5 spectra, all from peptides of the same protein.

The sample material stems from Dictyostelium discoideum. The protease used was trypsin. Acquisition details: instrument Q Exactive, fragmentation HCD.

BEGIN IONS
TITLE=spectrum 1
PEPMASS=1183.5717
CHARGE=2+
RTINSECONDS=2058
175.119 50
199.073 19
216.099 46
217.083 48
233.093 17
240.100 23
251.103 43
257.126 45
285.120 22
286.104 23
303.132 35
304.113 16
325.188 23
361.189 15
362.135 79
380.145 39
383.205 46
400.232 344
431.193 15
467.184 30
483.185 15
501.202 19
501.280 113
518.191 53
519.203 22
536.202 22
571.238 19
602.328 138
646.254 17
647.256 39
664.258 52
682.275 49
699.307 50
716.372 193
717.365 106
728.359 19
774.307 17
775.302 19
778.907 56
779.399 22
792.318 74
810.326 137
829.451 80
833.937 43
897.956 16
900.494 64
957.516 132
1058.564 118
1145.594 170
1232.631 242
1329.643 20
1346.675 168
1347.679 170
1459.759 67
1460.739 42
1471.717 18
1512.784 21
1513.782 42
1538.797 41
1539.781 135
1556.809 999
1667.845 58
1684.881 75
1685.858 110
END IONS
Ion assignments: 175.12 (y1) | 199.07 (SE-H2O internal) | 216.10 (SQ internal) | 217.08 (SE internal) | 233.09 (b2-H2O) | 251.10 (b2) | 257.13 (QQ internal) | 285.12 (SSQ-H2O internal) | 286.10 (SES-H2O internal) | 303.13 (SSQ internal) | 304.11 (SES internal) | 325.19 (PLN internal) | 362.14 (b3-H2O) | 380.15 (b3) | 383.21 (y3-NH3) | 400.23 (y3) | 431.19 (SSQQ internal) | 467.18 (b4) | 501.28 (y4) | 536.20 (b5-H2O) | 602.33 (y5) | 664.26 (b6-H2O) | 682.28 (b6) | 716.37 (y6) | 778.91 (y15 2+) | 792.32 (b7-H2O) | 810.33 (b7) | 829.45 (y7) | 833.94 (y16-H2O 2+) | 897.96 (y17-H2O 2+) | 900.49 (y8) | 957.52 (y9) | 1058.56 (y10) | 1145.59 (y11) | 1232.63 (y12) | 1329.64 (y13-NH3) | 1346.68 (y13) | 1347.68 (y13 iso1) | 1459.76 (y14) | 1538.80 (y15-H2O) | 1539.78 (y15-NH3) | 1556.81 (y15) | 1667.85 (y16-NH3) | 1684.88 (y16)
Potential peptides:
  YSESSQQPLNSSTGAINTTPQR (firm, 99%)

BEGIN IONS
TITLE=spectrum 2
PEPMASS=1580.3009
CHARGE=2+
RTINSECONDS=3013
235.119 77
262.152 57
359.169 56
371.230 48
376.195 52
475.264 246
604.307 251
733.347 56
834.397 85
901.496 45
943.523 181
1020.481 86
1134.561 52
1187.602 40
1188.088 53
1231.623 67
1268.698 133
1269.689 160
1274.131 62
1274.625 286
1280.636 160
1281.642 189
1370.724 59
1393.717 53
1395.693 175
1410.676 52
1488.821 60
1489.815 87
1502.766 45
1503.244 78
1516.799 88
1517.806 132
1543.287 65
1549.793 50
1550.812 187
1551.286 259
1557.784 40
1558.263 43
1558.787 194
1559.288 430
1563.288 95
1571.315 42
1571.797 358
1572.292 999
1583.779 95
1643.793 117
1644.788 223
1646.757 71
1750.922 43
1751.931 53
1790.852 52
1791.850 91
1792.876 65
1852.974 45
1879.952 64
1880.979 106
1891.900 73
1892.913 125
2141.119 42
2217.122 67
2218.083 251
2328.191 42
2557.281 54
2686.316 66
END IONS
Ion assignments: 262.15 (y2) | 359.17 (y3-NH3) | 371.23 (b3) | 376.20 (y3) | 475.26 (y4) | 604.31 (y5) | 733.35 (y6) | 834.40 (y7) | 943.52 (b8) | 1020.48 (y8) | 1268.70 (b11) | 1274.13 (y21 2+) | 1280.64 (y10) | 1281.64 (y10 iso1) | 1516.80 (b13) | 1517.81 (b13 iso1) | 1571.32 (parent-H2O 2+) | 1571.80 (parent-NH3 2+) | 1572.29 (parent-NH3 2+ iso1) | 1643.79 (y13) | 1644.79 (y13 iso1) | 1750.92 (b15) | 1751.93 (b15 iso1) | 1790.85 (y14) | 1791.85 (y14 iso1) | 1879.95 (b16) | 1891.90 (y15) | 1892.91 (y15 iso1)
Potential peptides:
  IKELESSRPVETFPHEFLWTEEVNSR (firm, 99%)

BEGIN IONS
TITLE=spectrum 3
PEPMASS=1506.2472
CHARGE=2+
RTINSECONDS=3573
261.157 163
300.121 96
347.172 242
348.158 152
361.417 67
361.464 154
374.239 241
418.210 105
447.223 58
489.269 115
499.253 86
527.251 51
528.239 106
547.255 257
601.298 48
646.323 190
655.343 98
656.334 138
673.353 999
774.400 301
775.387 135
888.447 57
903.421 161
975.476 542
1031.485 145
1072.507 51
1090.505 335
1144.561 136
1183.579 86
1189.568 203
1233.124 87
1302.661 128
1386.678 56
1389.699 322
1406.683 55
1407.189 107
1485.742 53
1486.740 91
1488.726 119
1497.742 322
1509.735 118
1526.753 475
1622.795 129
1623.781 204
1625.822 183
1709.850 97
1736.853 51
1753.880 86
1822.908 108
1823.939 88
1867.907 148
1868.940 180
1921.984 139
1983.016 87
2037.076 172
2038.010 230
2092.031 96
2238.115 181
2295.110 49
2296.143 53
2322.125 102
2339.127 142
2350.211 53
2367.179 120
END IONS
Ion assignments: 261.16 (y2) | 300.12 (PSD internal) | 347.17 (b3) | 348.16 (FAE internal) | 374.24 (y3) | 418.21 (b4) | 447.22 (FAEV internal) | 489.27 (y4) | 499.25 (QEQL internal) | 527.25 (PSDLN internal) | 547.26 (b5) | 646.32 (b6) | 655.34 (y6-H2O) | 656.33 (y6-NH3) | 673.35 (y6) | 774.40 (y7) | 888.45 (y8) | 903.42 (b8) | 975.48 (y9) | 1031.49 (b9) | 1072.51 (y10-H2O) | 1090.51 (y10) | 1144.56 (b10) | 1183.58 (y21 2+) | 1189.57 (y11) | 1233.12 (y22 2+) | 1302.66 (y12) | 1386.68 (b12) | 1389.70 (y13) | 1406.68 (y25 2+) | 1407.19 (y25 2+ iso1) | 1485.74 (b13) | 1486.74 (b13 iso1) | 1497.74 (parent-NH3 2+) | 1509.74 (y14-NH3) | 1526.75 (y14) | 1622.80 (b14) | 1625.82 (y15) | 1709.85 (b15) | 1736.85 (y16-NH3) | 1753.88 (y16) | 1822.91 (b16) | 1867.91 (y17) | 1921.98 (b17) | 2092.03 (y19-NH3) | 2238.12 (b20) | 2322.13 (b21-NH3) | 2339.13 (b21)
Potential peptides:
  AQFAEVQEQLNQVHSLVDSNTPSDLNK (firm, 99%)

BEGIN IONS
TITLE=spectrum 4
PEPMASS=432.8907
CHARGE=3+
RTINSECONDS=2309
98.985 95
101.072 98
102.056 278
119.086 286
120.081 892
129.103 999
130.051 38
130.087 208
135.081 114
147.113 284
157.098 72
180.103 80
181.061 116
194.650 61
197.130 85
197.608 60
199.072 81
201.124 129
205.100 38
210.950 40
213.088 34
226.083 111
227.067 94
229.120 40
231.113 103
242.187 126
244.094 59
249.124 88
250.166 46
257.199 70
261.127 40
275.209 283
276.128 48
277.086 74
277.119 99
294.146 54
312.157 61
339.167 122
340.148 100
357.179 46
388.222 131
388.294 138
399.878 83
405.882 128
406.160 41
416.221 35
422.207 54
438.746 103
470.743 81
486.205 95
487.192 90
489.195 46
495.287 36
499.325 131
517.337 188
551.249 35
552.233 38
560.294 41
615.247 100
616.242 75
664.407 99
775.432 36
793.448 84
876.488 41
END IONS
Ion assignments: 101.07 (a1) | 102.06 (Imm-E) | 120.08 (Imm-F) | 129.10 (y1-H2O) | 130.09 (y1-NH3) | 147.11 (y1) | 194.65 (y3 2+) | 201.12 (DL-CO internal) | 226.08 (b2-H2O) | 227.07 (b2-NH3) | 229.12 (DL internal) | 242.19 (IK internal) | 244.09 (b2) | 249.12 (EF-CO internal) | 250.17 (y4-H2O 2+) | 257.20 (y2-H2O) | 261.13 (LM[Oxidation] internal) | 275.21 (y2) | 277.09 (M[Oxidation]E internal) | 277.12 (EF internal) | 339.17 (b3-H2O) | 340.15 (b3-NH3) | 357.18 (b3) | 388.22 (y6-H2O 2+) | 388.29 (y3) | 406.16 (EFE internal) | 438.75 (y7-CH4SO 2+) | 470.74 (y7 2+) | 486.21 (b4-H2O) | 487.19 (b4-NH3) | 499.33 (y4-H2O) | 517.34 (y4) | 615.25 (b5-H2O) | 664.41 (y5) | 775.43 (y6-H2O) | 793.45 (y6) | 876.49 (y7-CH4SO)
Potential peptides:
  QDLM[Oxidation]EFEIKK (firm, 99%)

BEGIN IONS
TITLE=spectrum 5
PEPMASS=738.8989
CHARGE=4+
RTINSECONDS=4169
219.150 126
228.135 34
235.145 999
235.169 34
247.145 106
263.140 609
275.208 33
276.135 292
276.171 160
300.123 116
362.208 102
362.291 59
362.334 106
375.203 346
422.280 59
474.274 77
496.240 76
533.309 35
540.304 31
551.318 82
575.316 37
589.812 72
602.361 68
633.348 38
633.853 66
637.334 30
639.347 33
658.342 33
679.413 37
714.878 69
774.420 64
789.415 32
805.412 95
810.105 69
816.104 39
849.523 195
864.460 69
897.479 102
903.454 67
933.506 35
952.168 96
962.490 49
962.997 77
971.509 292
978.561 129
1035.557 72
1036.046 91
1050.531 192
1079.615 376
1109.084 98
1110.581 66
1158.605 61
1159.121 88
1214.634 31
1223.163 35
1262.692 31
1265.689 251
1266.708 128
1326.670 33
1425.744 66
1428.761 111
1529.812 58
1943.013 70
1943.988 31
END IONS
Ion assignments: 219.15 (VF-CO internal) | 228.14 (QV internal) | 235.15 (a2) | 247.15 (VF internal) | 263.14 (b2) | 275.21 (y2) | 276.14 (FQ internal) | 276.17 (FK internal) | 362.21 (b3) | 375.20 (VFQ internal) | 422.28 (y3) | 474.27 (VFQV internal) | 533.31 (y4-H2O) | 540.30 (y9 2+) | 551.32 (y4) | 589.81 (b10-NH3 2+) | 633.35 (y10 2+) | 637.33 (b5) | 679.41 (y5) | 714.88 (y11 2+) | 849.52 (y7) | 864.46 (y21 3+) | 897.48 (y22 3+) | 962.49 (y16-H2O 2+) | 963.00 (y16-NH3 2+) | 971.51 (y16 2+) | 978.56 (y8) | 1035.56 (y17 2+) | 1079.62 (y9) | 1109.08 (y18 2+) | 1158.61 (y19 2+) | 1265.69 (y10) | 1428.76 (y11) | 1529.81 (y12)
Potential peptides:
  VYVFQVFKPSDLTYWTEGLKEFKK (firm, 99%)

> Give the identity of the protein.
PH domain-containing protein DDB_G0275795 (DDB_G0275795, Q1ZXL0).

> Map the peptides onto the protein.
AQFAEVQEQLNQVHSLVDSNTPSDLNK (6-32), VYVFQVFKPSDLTYWTEGLKEFKK (193-216), YSESSQQPLNSSTGAINTTPQR (253-274), QDLMEFEIKK (498-507), IKELESSRPVETFPHEFLWTEEVNSR (568-593).

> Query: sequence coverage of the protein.
Covered: 109 of 808 residues = 13%.